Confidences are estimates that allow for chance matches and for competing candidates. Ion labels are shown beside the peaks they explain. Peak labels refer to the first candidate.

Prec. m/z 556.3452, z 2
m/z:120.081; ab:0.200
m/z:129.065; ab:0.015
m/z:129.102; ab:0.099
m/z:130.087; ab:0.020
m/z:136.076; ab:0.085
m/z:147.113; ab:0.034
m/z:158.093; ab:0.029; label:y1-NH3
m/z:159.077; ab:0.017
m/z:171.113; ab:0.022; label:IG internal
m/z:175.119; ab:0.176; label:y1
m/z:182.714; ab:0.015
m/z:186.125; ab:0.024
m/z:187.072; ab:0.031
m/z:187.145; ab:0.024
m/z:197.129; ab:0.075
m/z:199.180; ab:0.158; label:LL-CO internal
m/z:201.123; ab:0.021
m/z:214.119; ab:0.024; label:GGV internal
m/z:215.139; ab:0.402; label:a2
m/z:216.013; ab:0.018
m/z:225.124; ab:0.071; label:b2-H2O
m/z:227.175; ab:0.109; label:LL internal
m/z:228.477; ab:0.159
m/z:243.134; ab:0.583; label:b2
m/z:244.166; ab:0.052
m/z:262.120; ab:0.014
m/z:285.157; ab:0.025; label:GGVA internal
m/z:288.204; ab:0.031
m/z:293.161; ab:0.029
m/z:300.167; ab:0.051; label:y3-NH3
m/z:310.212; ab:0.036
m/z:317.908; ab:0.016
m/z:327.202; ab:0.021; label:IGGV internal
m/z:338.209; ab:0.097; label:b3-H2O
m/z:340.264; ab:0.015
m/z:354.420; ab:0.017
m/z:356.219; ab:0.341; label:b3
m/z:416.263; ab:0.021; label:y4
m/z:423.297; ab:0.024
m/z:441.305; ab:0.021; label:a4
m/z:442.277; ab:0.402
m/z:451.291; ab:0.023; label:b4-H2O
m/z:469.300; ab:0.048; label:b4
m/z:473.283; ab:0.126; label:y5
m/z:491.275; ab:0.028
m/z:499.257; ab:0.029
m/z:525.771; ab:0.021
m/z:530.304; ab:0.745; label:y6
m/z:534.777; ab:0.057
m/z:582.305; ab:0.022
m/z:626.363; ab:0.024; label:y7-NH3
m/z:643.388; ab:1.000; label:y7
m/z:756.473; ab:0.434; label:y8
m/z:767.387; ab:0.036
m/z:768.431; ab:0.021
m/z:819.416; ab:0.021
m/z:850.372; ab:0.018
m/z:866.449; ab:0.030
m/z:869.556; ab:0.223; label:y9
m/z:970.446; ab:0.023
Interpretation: ELLIIGGVAAR
Certainty: firm
PTMs: none
Theoretical neutral mass: 1110.6761 Da
Precursor error: -0.2 ppm
Intensity explained: 73%
Cleavages seen: 7 of 10
From protein: ATP-dependent RNA helicase DDX1 (DDX1, Q92499)
Taxon: Homo sapiens
Observed mass: 1110.676 Da
Order taken from the database: E1-L2, V8-A10

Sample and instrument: The material is from Homo sapiens. enzyme=trypsin. Fragment spectra were generated by HCD and measured on Orbitrap Exploris 480.